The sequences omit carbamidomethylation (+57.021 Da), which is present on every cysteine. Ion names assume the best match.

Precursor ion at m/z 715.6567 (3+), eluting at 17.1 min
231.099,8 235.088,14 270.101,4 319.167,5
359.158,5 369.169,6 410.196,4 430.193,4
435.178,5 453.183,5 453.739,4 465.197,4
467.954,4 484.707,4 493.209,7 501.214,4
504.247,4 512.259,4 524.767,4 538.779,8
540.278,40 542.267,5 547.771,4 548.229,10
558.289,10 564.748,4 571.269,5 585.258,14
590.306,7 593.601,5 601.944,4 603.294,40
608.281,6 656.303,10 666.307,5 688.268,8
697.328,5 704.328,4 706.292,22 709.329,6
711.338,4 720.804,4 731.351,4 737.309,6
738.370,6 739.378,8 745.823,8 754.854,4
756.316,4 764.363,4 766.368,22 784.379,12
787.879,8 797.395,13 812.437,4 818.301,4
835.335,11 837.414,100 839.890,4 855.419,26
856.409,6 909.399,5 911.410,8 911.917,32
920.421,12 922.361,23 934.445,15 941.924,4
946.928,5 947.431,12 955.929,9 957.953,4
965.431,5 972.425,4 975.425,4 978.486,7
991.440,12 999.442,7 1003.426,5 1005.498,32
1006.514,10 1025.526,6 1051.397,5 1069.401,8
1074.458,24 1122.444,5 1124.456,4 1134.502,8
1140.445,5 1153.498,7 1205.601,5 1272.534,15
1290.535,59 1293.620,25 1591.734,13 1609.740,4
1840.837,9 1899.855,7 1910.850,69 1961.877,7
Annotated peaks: 235.088 (y2 +SE), 435.178 (y4 +EA), 1051.397 (y10), 1122.444 (y11 +A), 1290.535 (y13 +PA), 558.289 (b6), 784.379 (b8 +PE), 855.419 (b9 +A), 512.259 (b11^2+ +PA), 547.771 (b12^2+ +A), 1205.601 (b13 +E(-h2o)), 603.294 (b13^2+), 711.338 (b15^2+ +SE), 754.854 (b16^2+ +S), 1609.740 (b17 +T), 920.421 (b19^2+ +TE), 1910.850 (b20 +A), 955.929 (b20^2+), 999.442 (b21^2+ +S), 706.292 (y7-H2O), 835.335 (y8-H2O), 922.361 (y9-H2O), 1272.534 (y13-H2O), 540.278 (b6-H2O), 319.167 (b7-H2O^2+), 766.368 (b8-H2O), 837.414 (b9-H2O), 934.445 (b10-H2O), 1005.498 (b11-H2O), 538.779 (b12-H2O^2+), 1591.734 (b17-H2O), 911.410 (b19-H2O^2+), 911.917 (b19-NH3^2+), 946.928 (b20-H2O^2+), 947.431 (b20-NH3^2+), 231.099 (int. TE), 359.158 (int. AEGT)
Suggested sequence: KAEGTAPEAPAAE(-h2o)SESTTEASE
Probability correct: 30%
Not ruled out: KAEGTAPEAPAAESES(-h2o)TTEASE, probability 15%; KAEGTAPEAPAAES(-h2o)ESTTEASE, probability 5%; KAEGTAPEAPAAESEST(-h2o)TEASE, probability 5%; something unlisted, probability 45%

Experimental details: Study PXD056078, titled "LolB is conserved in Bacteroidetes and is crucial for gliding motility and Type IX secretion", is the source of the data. Source organism: Flavobacterium johnsoniae. The proteins underwent trypsin digestion. The instrument in this experiment was timsTOF Pro.